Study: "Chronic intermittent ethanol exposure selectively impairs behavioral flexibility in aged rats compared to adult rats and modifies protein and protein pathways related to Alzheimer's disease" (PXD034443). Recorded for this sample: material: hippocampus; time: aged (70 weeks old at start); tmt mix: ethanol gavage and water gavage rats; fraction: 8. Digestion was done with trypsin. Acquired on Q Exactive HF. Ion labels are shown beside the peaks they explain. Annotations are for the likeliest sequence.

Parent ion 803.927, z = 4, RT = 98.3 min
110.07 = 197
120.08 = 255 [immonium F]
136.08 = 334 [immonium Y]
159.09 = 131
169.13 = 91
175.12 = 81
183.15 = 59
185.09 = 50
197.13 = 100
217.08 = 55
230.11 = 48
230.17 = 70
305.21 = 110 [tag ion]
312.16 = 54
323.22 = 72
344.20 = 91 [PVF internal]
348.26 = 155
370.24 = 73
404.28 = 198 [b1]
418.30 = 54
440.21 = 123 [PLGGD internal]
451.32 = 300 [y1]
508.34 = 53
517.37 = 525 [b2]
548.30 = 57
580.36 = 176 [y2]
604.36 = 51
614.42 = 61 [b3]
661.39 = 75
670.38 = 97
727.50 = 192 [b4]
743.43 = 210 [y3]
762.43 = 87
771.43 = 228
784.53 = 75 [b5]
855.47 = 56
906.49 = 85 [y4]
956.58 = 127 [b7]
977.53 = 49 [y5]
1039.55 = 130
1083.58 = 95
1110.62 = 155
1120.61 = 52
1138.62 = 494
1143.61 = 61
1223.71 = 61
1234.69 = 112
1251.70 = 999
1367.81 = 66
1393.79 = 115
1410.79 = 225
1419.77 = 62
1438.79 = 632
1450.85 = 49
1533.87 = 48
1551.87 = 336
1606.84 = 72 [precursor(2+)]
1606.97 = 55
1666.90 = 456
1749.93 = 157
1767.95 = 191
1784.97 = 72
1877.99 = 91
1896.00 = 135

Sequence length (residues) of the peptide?
Length: 23 residues.

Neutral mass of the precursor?
M = (m/z − 1.00728) × 4 = 3211.679 Da.

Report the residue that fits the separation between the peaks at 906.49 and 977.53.
Measured gap 71.04 versus residue mass 71.04: a match to alanine (A).

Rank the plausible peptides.
1. (tmtpro)-VIPLGGDC(cam)TVYPVFVNEAAYYEK(tmtpro) | very high, 99%

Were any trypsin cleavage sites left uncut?
No site was missed.